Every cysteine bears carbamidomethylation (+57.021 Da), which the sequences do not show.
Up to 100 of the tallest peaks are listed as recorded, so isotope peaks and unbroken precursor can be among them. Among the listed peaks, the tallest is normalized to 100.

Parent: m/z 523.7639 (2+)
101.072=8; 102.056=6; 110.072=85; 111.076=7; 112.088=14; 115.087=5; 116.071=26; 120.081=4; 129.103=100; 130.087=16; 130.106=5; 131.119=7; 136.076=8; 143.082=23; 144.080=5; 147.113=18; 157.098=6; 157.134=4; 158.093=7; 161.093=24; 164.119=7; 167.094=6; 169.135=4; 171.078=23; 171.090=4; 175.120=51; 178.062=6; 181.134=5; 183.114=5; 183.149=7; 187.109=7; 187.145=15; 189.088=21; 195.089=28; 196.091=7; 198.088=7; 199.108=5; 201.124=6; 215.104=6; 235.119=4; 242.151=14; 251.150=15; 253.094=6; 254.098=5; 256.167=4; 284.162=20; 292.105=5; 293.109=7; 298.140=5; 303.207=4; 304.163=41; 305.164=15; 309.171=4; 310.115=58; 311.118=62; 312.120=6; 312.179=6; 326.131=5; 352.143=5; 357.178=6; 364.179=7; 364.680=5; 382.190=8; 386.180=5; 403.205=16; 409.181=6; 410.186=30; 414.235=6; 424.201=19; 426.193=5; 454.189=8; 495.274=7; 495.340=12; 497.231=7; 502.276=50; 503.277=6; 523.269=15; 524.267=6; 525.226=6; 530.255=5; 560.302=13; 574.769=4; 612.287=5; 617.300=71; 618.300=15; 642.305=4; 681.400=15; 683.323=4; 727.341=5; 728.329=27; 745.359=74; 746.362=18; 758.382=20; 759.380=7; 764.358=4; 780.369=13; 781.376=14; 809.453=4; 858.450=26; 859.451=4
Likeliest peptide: STLQDVNNR - 99%
Elemental formula: C41H71N15O17
Theoretical neutral mass: 1045.5152 Da
Backbone bonds with an ion: 7 of 8
Assignments:
- y1, 175.12
- y3, 403.21
- y4, 502.28
- y5, 617.30
- y6, 745.36
- y7, 858.45
- b2, 189.09
- b7, 758.38
- y1-NH3, 158.09
- y3-NH3, 386.18
- y6-H2O, 727.34
- y6-NH3, 728.33
- y6-H2O^2+, 364.18
- b2-H2O, 171.08
- b3-H2O, 284.16
- a2, 161.09
- internal-LQD, 357.18
- Imm-Q, 101.07
- Imm-R-NH3, 112.09
- y6-H2O^2+ M+1, 364.68
- y4 M+1, 503.28
- y5 M+1, 618.30
- y6 M+1, 746.36
- b7 M+1, 759.38
- y7 M+1, 859.45

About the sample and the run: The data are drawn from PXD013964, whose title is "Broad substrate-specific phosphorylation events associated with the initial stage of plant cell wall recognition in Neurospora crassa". The sample is from Neurospora crassa. Experimental condition: strain: FGSC 2489; genotype: wild type; medium: Vogel's salts, pre-grown on 2% sucrose; treatment: cellobiose; dose: 0.5%; time: 2 minute. Protease for the digest: trypsin. Acquisition was done on Q Exactive.